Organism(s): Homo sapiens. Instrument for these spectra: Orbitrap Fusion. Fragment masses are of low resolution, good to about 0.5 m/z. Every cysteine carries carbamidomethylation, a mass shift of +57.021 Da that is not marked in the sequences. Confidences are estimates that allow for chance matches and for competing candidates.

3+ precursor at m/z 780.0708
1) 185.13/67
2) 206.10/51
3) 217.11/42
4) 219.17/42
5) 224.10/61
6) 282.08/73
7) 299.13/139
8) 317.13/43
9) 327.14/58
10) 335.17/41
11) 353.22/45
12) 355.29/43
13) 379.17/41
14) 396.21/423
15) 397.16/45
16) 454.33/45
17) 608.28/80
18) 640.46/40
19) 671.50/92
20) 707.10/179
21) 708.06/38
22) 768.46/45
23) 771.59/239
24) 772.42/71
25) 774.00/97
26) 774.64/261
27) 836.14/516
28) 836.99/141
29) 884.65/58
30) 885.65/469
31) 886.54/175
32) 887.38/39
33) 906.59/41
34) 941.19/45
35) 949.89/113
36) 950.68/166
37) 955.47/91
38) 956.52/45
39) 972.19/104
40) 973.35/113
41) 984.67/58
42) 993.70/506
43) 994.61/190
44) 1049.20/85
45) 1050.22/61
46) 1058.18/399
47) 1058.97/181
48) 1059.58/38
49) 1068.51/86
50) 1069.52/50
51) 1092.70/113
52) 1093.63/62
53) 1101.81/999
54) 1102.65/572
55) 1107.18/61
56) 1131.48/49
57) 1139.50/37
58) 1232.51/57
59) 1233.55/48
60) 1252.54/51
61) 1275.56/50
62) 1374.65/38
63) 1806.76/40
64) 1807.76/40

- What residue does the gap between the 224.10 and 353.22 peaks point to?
  The residue matching the gap of 129.12 is glutamate (E), residue mass 129.04.

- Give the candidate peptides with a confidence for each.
  K[Label:13C(6)15N(2)]SESEVEEAAAIIAQR[Label:13C(6)15N(4)]PDNPR[Label:13C(6)15N(4)]
Assignment confidence: very strong, 99%

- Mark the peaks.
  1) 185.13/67 y1
2) 206.10/51 b2-H2O
3) 217.11/42 ?
4) 219.17/42 ?
5) 224.10/61 b2
6) 282.08/73 y2
7) 299.13/139 ?
8) 317.13/43 ?
9) 327.14/58 ?
10) 335.17/41 ?
11) 353.22/45 b3
12) 355.29/43 ?
13) 379.17/41 y3-NH3
14) 396.21/423 y3
15) 397.16/45 y3 M+1
16) 454.33/45 ?
17) 608.28/80 y5
18) 640.46/40 ?
19) 671.50/92 y12^2
20) 707.10/179 y13^2
21) 708.06/38 ?
22) 768.46/45 ?
23) 771.59/239 y14^2
24) 772.42/71 ?
25) 774.00/97 ?
26) 774.64/261 ?
27) 836.14/516 y15^2
28) 836.99/141 ?
29) 884.65/58 ?
30) 885.65/469 y16^2
31) 886.54/175 ?
32) 887.38/39 ?
33) 906.59/41 ?
34) 941.19/45 y17-H2O^2
35) 949.89/113 y17^2
36) 950.68/166 ?
37) 955.47/91 y8-H2O
38) 956.52/45 ?
39) 972.19/104 b18^2
40) 973.35/113 y8
41) 984.67/58 y18-H2O^2
42) 993.70/506 y18^2
43) 994.61/190 ?
44) 1049.20/85 y19-H2O^2
45) 1050.22/61 ?
46) 1058.18/399 y19^2
47) 1058.97/181 ?
48) 1059.58/38 ?
49) 1068.51/86 ?
50) 1069.52/50 ?
51) 1092.70/113 y20-H2O^2
52) 1093.63/62 ?
53) 1101.81/999 y20^2
54) 1102.65/572 ?
55) 1107.18/61 ?
56) 1131.48/49 ?
57) 1139.50/37 b11
58) 1232.51/57 ?
59) 1233.55/48 ?
60) 1252.54/51 b12
61) 1275.56/50 ?
62) 1374.65/38 ?
63) 1806.76/40 ?
64) 1807.76/40 ?